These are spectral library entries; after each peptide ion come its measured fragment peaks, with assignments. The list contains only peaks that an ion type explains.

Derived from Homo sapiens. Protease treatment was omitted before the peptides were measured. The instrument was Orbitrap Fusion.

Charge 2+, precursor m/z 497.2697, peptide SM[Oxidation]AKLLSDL
993.529|999 [parent]
86.096|215 [Imm-L/I]
862.432|140 [b8]
132.101|82 [y1]
759.462|74 [y7]
235.075|54 [b2]
660.375|50 [b6]
247.129|43 [y2]
84.080|39 [Imm-K-NH3]
488.262|28 [parent-H2O++]
747.407|28 [b7]
334.160|28 [y3]
798.437|27 [b8-CH4SO]
306.112|25 [b3]
547.292|20 [b5]
ID confidence: 0.99

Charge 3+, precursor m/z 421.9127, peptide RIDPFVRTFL
1132.625|999 [b9]
635.388|980 [y5]
482.272|675 [b4]
385.220|582 [b3]
120.080|568 [Imm-F]
536.319|312 [y4]
629.341|311 [b5]
1104.632|263 [a9]
985.557|191 [b8]
782.455|156 [y6]
884.510|119 [b7]
132.102|112 [y1]
601.345|95 [a5]
957.562|92 [a8]
112.087|61 [Imm-R-NH3]
879.509|60 [y7]
270.192|57 [b2]
1114.611|40 [b9-H2O]
367.208|37 [b3-H2O]
368.193|37 [b3-NH3]
519.293|31 [y4-NH3]
504.293|29 [internal-FVRT]
256.177|21 [internal-VR]
728.411|21 [b6]
ID confidence: 0.99

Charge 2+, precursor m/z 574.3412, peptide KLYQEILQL
888.516|999 [b7]
86.096|888 [Imm-L/I]
1016.575|705 [b8]
775.435|676 [b6]
242.150|257 [y2-H2O]
662.351|257 [b5]
84.043|164 [Imm-E-H2O]
260.161|163 [y2]
84.081|155 [Imm-K-NH3]
132.102|150 [y1]
136.076|138 [Imm-Y]
243.134|138 [y2-NH3]
101.071|131 [Imm-Q]
373.244|84 [y3]
421.171|68 [internal-YQE]
533.309|63 [b4]
747.440|62 [a6]
387.240|54 [b3-H2O]
356.217|53 [y3-NH3]
ID confidence: 0.98

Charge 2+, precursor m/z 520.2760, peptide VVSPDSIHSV
1039.545|999 [parent]
841.404|791 [y8]
754.372|302 [y7]
171.149|280 [a2]
199.144|211 [b2]
110.071|105 [Imm-H]
342.178|90 [y3]
86.096|78 [Imm-L/I]
286.177|61 [b3]
657.321|42 [y6]
324.167|42 [y3-H2O]
823.394|40 [y8-H2O]
637.295|32 [internal-PDSIHS]
940.469|26 [y9]
300.119|26 [internal-SPD]
550.263|22 [internal-PDSIH]
ID confidence: 0.99

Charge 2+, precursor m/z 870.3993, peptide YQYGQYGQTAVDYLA
1537.660|999 [b13]
1650.744|782 [b14]
1374.596|493 [b12]
136.075|353 [Imm-Y]
1259.567|303 [b11]
1160.501|146 [b10]
803.337|132 [b6]
1089.465|120 [b9]
640.273|110 [b5]
292.129|108 [b2]
1509.666|107 [a13]
988.416|103 [b8]
203.139|90 [y2]
349.151|71 [internal-QYG]
1100.524|70 [y10]
251.103|67 [internal-DY-CO]
937.463|64 [y9]
481.229|63 [y4]
1142.497|60 [b10-H2O]
1632.727|48 [b14-H2O]
1519.644|45 [b13-H2O]
279.097|44 [internal-DY]
623.247|43 [b5-NH3]
392.182|43 [internal-DYL]
580.299|35 [y5]
455.193|35 [b3]
ID confidence: 0.99